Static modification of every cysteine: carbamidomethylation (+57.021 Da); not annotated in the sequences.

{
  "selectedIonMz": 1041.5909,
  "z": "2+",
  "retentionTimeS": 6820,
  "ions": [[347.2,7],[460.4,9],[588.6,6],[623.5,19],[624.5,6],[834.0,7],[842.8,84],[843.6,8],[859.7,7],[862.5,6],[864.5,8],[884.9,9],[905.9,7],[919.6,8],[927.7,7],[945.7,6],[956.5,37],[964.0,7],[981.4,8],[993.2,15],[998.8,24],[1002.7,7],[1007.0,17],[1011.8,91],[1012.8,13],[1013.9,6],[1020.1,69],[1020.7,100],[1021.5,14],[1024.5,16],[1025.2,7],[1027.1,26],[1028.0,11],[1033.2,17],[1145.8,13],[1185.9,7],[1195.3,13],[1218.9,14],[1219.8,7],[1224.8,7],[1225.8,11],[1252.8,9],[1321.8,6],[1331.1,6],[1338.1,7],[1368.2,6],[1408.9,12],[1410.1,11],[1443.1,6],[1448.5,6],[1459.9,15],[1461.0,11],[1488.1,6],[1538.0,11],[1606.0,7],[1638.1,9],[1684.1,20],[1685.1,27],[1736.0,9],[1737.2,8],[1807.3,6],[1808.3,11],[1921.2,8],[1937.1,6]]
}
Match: (carb)-QGGIPVIRPLQGTVYLAEK
Certainty: probable
Chemical formula: C94H156N26O27; Calculated monoisotopic mass: 2081.1633 Da; Precursor mass error: +1.9 ppm; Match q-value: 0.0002; Organism: Bacillus subtilis; Neutral mass: 2081.167 Da
Fragment ions:
y3	347.2
y4	460.4
y5	623.5
y5 13C	624.5
y15 2+	842.8
y8-H2O	862.5
b8	864.5
y17 2+	927.7
y18 2+	956.5
b11-NH3	1185.9
y11	1218.9
y11 13C	1219.8
b14-NH3	1443.1
b14	1459.9
b14 13C	1461.0
y13	1488.1
b15-NH3	1606.0
y15	1684.1
b16	1736.0
b16 13C	1737.2
b17	1807.3

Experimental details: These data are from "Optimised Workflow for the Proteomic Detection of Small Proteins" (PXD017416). Taxon: Bacillus subtilis subsp. subtilis str. 168. Sample conditions: strain: 168 trp+; material: cells; extract: Lys-C digest; method: LTQ Orbitrap Elite, CID. Precursor fragmentation: CID. Fragment tolerance: 0.5 m/z.